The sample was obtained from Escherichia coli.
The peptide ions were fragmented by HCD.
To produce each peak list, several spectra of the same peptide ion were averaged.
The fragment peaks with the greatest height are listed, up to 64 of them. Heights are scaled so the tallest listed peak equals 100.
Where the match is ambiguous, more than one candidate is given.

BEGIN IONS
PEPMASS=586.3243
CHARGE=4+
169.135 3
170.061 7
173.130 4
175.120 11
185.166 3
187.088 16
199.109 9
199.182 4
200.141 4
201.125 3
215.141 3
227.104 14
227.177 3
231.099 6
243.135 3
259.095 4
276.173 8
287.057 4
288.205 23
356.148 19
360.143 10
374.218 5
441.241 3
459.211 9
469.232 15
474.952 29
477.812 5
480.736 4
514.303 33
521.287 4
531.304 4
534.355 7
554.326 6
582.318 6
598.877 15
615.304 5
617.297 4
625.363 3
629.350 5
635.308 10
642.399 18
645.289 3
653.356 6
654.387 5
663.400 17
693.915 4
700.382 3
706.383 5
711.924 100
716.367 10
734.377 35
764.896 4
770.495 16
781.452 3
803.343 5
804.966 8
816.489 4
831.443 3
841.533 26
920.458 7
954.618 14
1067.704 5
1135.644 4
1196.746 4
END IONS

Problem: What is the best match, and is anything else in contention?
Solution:
1. FKTEEVWPEELLAKKPELR [0.99]

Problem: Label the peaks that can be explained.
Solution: {"175.120": "y_1", "199.109": "int. PE-28", "199.182": "int. LL-28", "200.141": "int. AK", "215.141": "int. EL-28", "227.104": "int. PE", "227.177": "int. LL", "231.099": "int. TE", "243.135": "int. EL", "259.095": "int. EE", "276.173": "b_2", "288.205": "y_2", "356.148": "int. PEE", "360.143": "int. TEE", "459.211": "int. TEEV", "469.232": "int. PEEL", "474.952": "y_12^3", "477.812": "y_8^2", "514.303": "y_4", "534.355": "y_9^2", "582.318": "int. PEELL", "598.877": "y_10^2", "617.297": "b_5-18", "635.308": "b_5", "642.399": "y_5", "653.356": "int. PEELLA", "654.387": "y_11-18^2", "663.400": "y_11^2", "706.383": "a_6", "711.924": "y_12^2", "716.367": "b_6-18", "734.377": "b_6", "770.495": "y_6", "804.966": "y_13^2", "841.533": "y_7", "920.458": "b_7", "954.618": "y_8", "1067.704": "y_9", "1196.746": "y_10"}

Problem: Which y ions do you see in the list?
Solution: y1, y2, y4, y5, y6, y7, y8, y9, y10, y11, y12 and y13.

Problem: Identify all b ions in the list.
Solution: b2, b5, b6 and b7.